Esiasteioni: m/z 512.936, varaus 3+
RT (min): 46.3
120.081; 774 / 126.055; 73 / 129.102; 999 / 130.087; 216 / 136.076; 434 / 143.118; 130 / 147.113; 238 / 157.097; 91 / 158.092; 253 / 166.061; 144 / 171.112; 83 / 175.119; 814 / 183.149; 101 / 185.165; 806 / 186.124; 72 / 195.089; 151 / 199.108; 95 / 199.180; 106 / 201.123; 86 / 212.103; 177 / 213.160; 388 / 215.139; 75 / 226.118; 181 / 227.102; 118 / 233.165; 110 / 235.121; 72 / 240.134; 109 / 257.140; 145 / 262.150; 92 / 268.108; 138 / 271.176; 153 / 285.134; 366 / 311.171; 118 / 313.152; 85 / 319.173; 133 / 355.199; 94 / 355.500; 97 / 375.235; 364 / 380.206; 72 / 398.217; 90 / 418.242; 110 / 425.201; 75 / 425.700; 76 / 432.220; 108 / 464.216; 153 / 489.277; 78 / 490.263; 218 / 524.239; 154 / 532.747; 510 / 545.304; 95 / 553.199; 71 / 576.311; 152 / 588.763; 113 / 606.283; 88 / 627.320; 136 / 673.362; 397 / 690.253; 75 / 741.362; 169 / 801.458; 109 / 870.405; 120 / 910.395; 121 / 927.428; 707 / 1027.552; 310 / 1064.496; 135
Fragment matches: 120.081 [imm(F)], 158.092 [y(1)-NH3], 175.119 [y(1)], 185.165 [a(2)], 195.089 [internal HG], 201.123 [internal LS], 213.160 [b(2)], 257.140 [internal FH-CO], 262.150 [y(2)], 285.134 [internal FH], 375.235 [y(3)], 398.217 [internal LFH], 464.216 [y(8)++], 490.263 [y(4)], 524.239 [y(9)-NH3++], 532.747 [y(9)++], 606.283 [y(10)++], 627.320 [y(5)], 741.362 [y(6)], 870.405 [y(7)], 910.395 [y(8)-NH3], 927.428 [y(8)], 1064.496 [y(9)]
Top hit: LVLFHGENHDLSR
Posterior probability: 99%
Modifications: none; Elemental formula: C68H105N21O20; Calculated monoisotopic mass: 1535.7845 Da; Matched intensity: 52%; Bonds covered: 11 of 12; Organism: Treponema denticola

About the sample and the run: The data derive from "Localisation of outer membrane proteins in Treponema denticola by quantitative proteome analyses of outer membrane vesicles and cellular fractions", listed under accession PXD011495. The sample derives from Treponema denticola ATCC 35405. Protease for the digest: trypsin. Acquisition instrument: Q Exactive.